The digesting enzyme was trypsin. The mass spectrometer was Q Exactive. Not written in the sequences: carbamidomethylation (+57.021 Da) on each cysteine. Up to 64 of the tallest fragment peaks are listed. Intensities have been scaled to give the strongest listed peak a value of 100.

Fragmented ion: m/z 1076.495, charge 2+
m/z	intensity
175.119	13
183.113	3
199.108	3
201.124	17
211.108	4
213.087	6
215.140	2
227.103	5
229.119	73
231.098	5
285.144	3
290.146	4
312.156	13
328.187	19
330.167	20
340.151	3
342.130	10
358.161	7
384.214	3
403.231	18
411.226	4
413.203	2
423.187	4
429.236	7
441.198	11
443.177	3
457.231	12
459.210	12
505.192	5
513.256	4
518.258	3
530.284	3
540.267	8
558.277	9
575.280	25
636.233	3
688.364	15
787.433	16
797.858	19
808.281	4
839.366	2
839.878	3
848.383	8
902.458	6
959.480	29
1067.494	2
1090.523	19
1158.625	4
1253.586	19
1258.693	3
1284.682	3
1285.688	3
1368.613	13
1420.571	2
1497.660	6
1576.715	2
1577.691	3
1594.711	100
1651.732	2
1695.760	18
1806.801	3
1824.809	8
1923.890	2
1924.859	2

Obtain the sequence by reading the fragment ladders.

Precursor m/z 1076.495 at 2+ works out to 2150.975 Da neutral mass.

With water plus a proton (19.018) as the starting point, the y ladder from the C-terminus reads:
y1 175.119: +156.101 = R
y2 290.146: +115.027 = tentatively D
y3 403.231: +113.085 = L/I
y4 518.258: +115.027 = D
y5 575.280: +57.022 = G
y6 688.364: +113.084 = L/I
y7 787.433: +99.069 = V
y8 902.458: +115.025 = D
y9 959.480: +57.022 = G
y10 1090.523: +131.043 = M
y11 1253.586: +163.063 = Y
y12 1368.613: +115.027 = D
y13 1497.660: +129.047 = E
y14 1594.711: +97.051 = P
y15 1695.760: +101.049 = T
y16 1824.809: +129.049 = E
Last y ion to MH+: 327.17 = a gap that this step does not resolve

b series | from N-terminus | start H+ (1.007):
b2 229.119: +228.112 = tentatively D + L/I, or E + V, or M + P, order unknown
b3 328.187: +99.068 = V
b4 457.231: +129.044 = E
b5 558.277: +101.046 = T

That gives [228.112]VETPEDYMGDVLGDL[115.027]R; these steps do not settle the rest. Any L could be I.

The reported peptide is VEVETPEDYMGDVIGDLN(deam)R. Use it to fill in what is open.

Gap 228.112 -> VE (228.111)
Gap 115.027 -> N(deam) (115.027)
Peptide mass: 2150.968 Da (calculated).

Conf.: 99%
Ions assigned:
m/z 1594.711: y14
m/z 229.119: b2
m/z 959.480: y9
m/z 575.280: y5
m/z 330.167: int(VET)
m/z 1090.523: y10
m/z 1253.586: y11
m/z 797.858: y14^2
m/z 328.187: b3
m/z 403.231: y3
m/z 1695.760: y15
m/z 201.124: a2
m/z 787.433: y7
m/z 688.364: y6
m/z 312.156: int(VET-H2O)
m/z 175.119: y1
m/z 1368.613: y12
m/z 459.210: int(EVET)
m/z 457.231: b4
m/z 342.130: int(PED)
m/z 558.277: b5
m/z 1824.809: y16
m/z 848.383: y15^2
m/z 540.267: b5-H2O
m/z 358.161: int(EVE)
m/z 429.236: a4
m/z 1497.660: y13
m/z 213.087: int(ET-H2O)
m/z 902.458: y8
m/z 231.098: int(ET)
m/z 227.103: int(PE)
m/z 505.192: int(PEDY)
m/z 290.146: y2
m/z 211.108: b2-H2O
m/z 530.284: a5
m/z 518.258: y4
m/z 340.151: int(EVE-H2O)
m/z 199.108: int(TP)
m/z 1806.801: y16-H2O
m/z 636.233: int(PEDYM)
m/z 443.177: int(TPED)
m/z 1067.494: p-H2O^2